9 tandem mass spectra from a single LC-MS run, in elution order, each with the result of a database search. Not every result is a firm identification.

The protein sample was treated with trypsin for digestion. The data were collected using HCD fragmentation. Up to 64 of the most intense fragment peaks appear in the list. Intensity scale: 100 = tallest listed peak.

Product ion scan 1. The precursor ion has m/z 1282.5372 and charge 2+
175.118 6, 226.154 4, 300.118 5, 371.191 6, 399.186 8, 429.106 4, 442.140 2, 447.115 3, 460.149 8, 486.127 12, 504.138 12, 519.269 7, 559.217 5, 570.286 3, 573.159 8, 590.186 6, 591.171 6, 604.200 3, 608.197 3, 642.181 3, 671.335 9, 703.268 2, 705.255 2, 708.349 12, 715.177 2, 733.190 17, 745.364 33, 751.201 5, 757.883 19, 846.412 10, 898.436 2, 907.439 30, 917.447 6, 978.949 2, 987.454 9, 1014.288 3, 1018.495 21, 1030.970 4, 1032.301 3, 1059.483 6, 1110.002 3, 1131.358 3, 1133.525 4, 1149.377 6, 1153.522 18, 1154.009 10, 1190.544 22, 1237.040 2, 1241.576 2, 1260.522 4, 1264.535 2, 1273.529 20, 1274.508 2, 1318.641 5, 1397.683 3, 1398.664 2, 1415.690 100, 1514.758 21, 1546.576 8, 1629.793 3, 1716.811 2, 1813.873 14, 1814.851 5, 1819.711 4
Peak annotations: {"y1": 175.118, "y4": 519.269, "y6": 745.364, "y7": 846.412, "y8": 917.447, "y9": 1018.495, "y10": 1133.525, "y11": 1190.544, "y12": 1318.641, "y13": 1415.690, "y13++": 708.349, "y14": 1514.758, "y14++": 757.883, "y15": 1629.793, "y16": 1716.811, "y17": 1813.873, "y17++": 907.439, "y18++": 987.454, "y19++": 1030.970, "y20++": 1059.483, "y21++": 1110.002, "y22++": 1153.522, "b4": 447.115, "b5": 504.138, "b6": 591.171, "b7": 751.201, "b11": 1149.377, "b15": 1546.576, "b18": 1819.711, "y13-H2O": 1397.683, "y13-NH3": 1398.664, "y17-H2O++": 898.436, "y18-NH3++": 978.949, "b4-H2O": 429.106, "b5-H2O": 486.127, "b6-H2O": 573.159, "b7-H2O": 733.190, "b10-H2O": 1032.301, "b11-H2O": 1131.358, "prec-H2O++": 1273.529, "int(PK)": 226.154, "int(PSD)": 300.118, "int(TATP)": 371.191, "int(PSDV)": 399.186, "int(C[Carbamidomethyl]PSD)": 460.149, "int(PKGDTA)": 570.286}
Interpretation: C[Pyro-carbamidomethyl]DSTGSC[Carbamidomethyl]PSDVPKGDTATPEC[Carbamidomethyl]ALR [0.75]
Observed mass: 2563.060 Da

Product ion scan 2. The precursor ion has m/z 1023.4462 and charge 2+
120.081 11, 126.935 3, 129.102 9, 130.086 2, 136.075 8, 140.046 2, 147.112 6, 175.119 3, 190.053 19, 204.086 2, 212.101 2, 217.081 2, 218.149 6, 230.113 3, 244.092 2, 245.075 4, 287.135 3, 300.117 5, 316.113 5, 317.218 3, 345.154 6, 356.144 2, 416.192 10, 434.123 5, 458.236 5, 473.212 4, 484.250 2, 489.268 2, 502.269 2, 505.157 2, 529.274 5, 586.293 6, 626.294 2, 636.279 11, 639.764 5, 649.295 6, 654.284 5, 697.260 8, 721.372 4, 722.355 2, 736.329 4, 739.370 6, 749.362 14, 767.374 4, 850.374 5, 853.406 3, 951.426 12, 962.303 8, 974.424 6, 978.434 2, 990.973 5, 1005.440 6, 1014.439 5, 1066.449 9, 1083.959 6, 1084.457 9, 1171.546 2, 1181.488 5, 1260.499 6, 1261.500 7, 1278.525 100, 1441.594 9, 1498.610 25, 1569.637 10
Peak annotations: {"y1": 147.112, "y2": 218.149, "y3": 317.218, "y5": 489.268, "y6": 649.295, "y7": 736.329, "y8": 850.374, "y9": 951.426, "y10": 1066.449, "y11": 1181.488, "y12": 1278.525, "y12++": 639.764, "y13": 1441.594, "y14": 1498.610, "y15": 1569.637, "b8": 767.374, "y1-H2O": 129.102, "y1-NH3": 130.086, "y12-H2O": 1260.499, "y12-NH3": 1261.500, "b5-H2O": 458.236, "b6-H2O": 529.274, "b7-H2O": 586.293, "b8-H2O": 749.362, "prec-NH3++": 1014.439, "int(GTA-H2O)": 212.101, "int(DT)": 217.081, "int(GTA)": 230.113, "int(GTAG)": 287.135, "imm. F": 120.081, "imm. Y": 136.075}
Interpretation: IGFGTAGYPDDTNSC[Carbamidomethyl]GDVAK as its M+1 isotope [0.99]
Mods: carbamidomethylation on C15 | Molecular formula: C86H129N23O33S | Observed mass: 2044.878 Da (M+1 peak)

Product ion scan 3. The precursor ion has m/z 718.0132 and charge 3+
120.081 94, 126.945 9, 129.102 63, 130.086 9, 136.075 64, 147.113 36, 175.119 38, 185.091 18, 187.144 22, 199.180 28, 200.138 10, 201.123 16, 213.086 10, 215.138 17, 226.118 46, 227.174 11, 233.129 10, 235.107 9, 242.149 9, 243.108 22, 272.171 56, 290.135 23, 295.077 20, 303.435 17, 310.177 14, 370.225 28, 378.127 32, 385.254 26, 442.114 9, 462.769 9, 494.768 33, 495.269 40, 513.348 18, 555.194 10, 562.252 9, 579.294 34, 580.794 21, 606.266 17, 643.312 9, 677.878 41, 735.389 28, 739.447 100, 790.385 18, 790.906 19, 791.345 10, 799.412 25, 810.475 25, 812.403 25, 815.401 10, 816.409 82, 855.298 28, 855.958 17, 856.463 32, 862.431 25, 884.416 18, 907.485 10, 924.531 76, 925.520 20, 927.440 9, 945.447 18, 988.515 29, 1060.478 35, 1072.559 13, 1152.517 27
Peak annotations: {"y1": 175.119, "y3": 385.254, "y4": 513.348, "y6": 739.447, "y6++": 370.225, "y7": 810.475, "y8": 924.531, "y8++": 462.769, "y12++": 677.878, "y13++": 735.389, "y14++": 799.412, "y15++": 855.958, "b2": 295.077, "b3": 442.114, "b4": 555.194, "b7": 855.298, "y8-NH3": 907.485, "y14-NH3++": 790.906, "imm. Y": 136.075, "y15++ 13C": 856.463}
Interpretation: MM[Dioxidation]M[Oxidation]IQDGPYLNAPEKPLR [0.45] / M[Dioxidation]MM[Oxidation]IQDGPYLNAPEKPLR [0.40]
The peaks do not settle the modification site.
Observed mass: 2151.018 Da

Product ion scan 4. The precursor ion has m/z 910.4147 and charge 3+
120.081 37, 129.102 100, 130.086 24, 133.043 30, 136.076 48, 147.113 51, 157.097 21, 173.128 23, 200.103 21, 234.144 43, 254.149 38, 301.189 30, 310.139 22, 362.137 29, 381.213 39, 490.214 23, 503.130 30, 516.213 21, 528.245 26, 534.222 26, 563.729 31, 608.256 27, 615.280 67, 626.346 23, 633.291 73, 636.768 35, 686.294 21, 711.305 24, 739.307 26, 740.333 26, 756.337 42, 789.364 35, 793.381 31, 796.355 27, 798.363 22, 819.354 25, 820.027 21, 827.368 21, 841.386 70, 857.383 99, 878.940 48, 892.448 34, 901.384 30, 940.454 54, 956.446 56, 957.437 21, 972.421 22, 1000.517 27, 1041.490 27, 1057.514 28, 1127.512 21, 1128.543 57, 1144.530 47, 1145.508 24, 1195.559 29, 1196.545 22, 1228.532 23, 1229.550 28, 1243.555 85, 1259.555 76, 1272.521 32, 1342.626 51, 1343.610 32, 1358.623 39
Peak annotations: {"y1": 147.113, "y2": 234.144, "y3": 381.213, "y6": 740.333, "y7": 841.386, "y8": 940.454, "y9": 1041.490, "y10": 1128.543, "y11": 1243.555, "y12": 1342.626, "y22+++": 820.027, "b5": 534.222, "b6": 633.291, "b7": 796.355, "y1-H2O": 129.102, "y1-NH3": 130.086, "b3-H2O": 254.149, "b5-H2O": 516.213, "b6-H2O": 615.280, "int(VM[Oxidation]D)": 362.137, "imm. F": 120.081, "imm. Y": 136.076}
Interpretation: ATVM[Oxidation]DVYNSM[Dioxidation]AGVVDSTVTNNMFSK [0.55] / ATVM[Dioxidation]DVYNSMAGVVDSTVTNNM[Oxidation]FSK [0.15] / ATVMDVYNSM[Dioxidation]AGVVDSTVTNNM[Oxidation]FSK [0.15]
The peaks do not settle the modification site.
Observed mass: 2728.222 Da

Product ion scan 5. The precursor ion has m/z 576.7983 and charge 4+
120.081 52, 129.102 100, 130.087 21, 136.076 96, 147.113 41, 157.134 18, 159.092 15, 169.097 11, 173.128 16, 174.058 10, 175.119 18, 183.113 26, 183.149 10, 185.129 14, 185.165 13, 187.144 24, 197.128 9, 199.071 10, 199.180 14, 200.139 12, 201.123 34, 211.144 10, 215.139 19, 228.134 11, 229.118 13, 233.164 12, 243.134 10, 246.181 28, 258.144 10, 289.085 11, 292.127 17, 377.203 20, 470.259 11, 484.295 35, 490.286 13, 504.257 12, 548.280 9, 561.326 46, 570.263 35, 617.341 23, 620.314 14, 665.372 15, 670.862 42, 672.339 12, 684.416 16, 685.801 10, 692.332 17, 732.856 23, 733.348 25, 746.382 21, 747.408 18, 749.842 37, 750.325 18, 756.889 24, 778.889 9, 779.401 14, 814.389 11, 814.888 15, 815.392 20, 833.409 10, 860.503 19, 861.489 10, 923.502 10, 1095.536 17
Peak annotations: {"y1": 147.113, "y2": 246.181, "y12++": 670.862, "y14++": 778.889, "b4": 504.257, "b5": 617.341, "b6": 746.382, "b7": 833.409, "y1-H2O": 129.102, "y1-NH3": 130.087, "imm. F": 120.081}
Interpretation: FREALESEPVNRDILDGDVK as its M+2 isotope [0.90]
Mods: none | Molecular formula: C99H160N28O35 | Observed mass: 2303.164 Da (M+2 peak)

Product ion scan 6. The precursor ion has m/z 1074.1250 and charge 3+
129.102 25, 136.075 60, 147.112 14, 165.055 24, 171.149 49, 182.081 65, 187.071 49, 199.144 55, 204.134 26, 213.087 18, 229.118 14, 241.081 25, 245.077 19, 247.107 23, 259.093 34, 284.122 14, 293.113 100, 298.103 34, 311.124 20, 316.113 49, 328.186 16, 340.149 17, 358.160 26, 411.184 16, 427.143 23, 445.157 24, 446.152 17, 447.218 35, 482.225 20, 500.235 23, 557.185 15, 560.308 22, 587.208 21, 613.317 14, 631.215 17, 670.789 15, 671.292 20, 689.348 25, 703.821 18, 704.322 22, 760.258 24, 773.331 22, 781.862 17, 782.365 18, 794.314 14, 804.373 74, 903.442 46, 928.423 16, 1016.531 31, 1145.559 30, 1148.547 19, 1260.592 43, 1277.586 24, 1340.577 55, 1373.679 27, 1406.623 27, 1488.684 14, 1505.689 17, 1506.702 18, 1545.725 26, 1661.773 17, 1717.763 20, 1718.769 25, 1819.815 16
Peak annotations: {"y1": 182.081, "y2": 311.124, "b2": 245.077, "b3": 358.160, "b5": 500.235, "b6": 613.317, "b10": 1148.547, "b11": 1277.586, "b12": 1406.623, "b12++": 703.821, "b13": 1505.689, "b14++": 781.862, "b15": 1661.773, "y2-H2O": 293.113, "b3-H2O": 340.149, "b4-H2O": 411.184, "b5-H2O": 482.225, "b13-NH3": 1488.684, "int(DAE-H2O)": 298.103, "int(DAE)": 316.113, "int(EGEE)": 445.157, "imm. Y": 136.075, "b12++ 13C": 704.322, "b14++ 13C": 782.365, "b13 13C": 1506.702}
Interpretation: EDLAALEKDYEEVGVDSVDAEGEEEGEEY as its M+2 isotope [0.90]
Mods: none | Molecular formula: C135H200N30O61 | Observed mass: 3219.353 Da (M+2 peak)

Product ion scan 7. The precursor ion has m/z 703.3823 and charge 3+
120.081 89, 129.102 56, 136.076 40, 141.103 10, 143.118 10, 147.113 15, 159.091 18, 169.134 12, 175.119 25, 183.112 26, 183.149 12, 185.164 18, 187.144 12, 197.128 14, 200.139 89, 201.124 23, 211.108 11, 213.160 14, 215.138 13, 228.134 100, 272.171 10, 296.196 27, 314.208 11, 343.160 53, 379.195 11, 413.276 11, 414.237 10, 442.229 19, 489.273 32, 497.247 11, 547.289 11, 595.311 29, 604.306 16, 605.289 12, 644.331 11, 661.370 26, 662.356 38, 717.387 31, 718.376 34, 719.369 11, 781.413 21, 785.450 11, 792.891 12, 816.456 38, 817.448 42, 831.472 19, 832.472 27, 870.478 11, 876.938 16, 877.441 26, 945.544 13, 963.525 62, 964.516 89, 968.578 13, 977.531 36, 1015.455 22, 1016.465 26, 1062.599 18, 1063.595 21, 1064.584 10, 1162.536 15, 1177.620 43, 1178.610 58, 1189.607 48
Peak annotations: {"y1": 175.119, "y2": 272.171, "y6": 781.413, "y8": 977.531, "y8++": 489.273, "y10": 1189.607, "y10++": 595.311, "b2": 201.124, "b3": 314.208, "b4": 413.276, "b2-H2O": 183.112, "b3-H2O": 296.196, "imm. Y": 136.076, "imm. W": 159.091}
Interpretation: VTLVVYSGVPDPVWSVHPR as its M+1 isotope [0.90]
Mods: none | Molecular formula: C99H151N25O26 | Observed mass: 2107.125 Da (M+1 peak)

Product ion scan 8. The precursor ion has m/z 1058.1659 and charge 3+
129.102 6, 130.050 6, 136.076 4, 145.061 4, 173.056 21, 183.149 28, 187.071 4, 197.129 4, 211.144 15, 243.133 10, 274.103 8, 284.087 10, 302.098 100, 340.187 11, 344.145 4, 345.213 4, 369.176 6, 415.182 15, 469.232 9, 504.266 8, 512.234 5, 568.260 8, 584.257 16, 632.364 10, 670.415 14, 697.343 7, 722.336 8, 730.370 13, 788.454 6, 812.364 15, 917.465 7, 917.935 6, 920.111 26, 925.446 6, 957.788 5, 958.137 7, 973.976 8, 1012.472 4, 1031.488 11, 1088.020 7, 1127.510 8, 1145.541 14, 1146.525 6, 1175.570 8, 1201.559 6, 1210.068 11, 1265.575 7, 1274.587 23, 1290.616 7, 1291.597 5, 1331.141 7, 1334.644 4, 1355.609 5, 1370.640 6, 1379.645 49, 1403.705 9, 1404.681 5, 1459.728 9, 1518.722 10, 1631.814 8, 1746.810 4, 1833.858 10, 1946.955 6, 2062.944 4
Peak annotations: no ion series assigned
Interpretation: unassigned
Observed mass: 3171.476 Da

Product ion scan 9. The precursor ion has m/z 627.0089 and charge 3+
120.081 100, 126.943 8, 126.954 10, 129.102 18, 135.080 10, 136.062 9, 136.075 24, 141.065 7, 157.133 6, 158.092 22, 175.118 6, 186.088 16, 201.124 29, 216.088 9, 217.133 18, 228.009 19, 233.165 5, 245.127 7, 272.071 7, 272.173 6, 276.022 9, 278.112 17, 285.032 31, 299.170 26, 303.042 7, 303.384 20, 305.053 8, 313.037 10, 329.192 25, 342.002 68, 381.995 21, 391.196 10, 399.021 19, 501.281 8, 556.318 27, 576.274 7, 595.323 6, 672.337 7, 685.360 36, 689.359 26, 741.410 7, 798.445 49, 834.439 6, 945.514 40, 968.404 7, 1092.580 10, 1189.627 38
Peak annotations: {"y1": 175.118, "y2": 272.173, "y3": 329.192, "y5": 556.318, "y6": 685.360, "y7": 798.445, "y8": 945.514, "y9": 1092.580, "y10": 1189.627, "y10++": 595.323, "b2": 186.088, "b3": 299.170, "b5": 576.274, "b6": 689.359, "b6-NH3": 672.337, "a2": 158.092, "int(PF-CO)": 217.133, "int(PF)": 245.127, "int(YN)": 278.112, "int(IYN)": 391.196, "imm. F": 120.081, "imm. Y": 136.075}
Interpretation: NAIYNIPFFLENLGPR as its M+1 isotope [0.90]
Mods: none | Molecular formula: C89H132N22O23 | Species: Stylophora pistillata | Observed mass: 1878.005 Da (M+1 peak)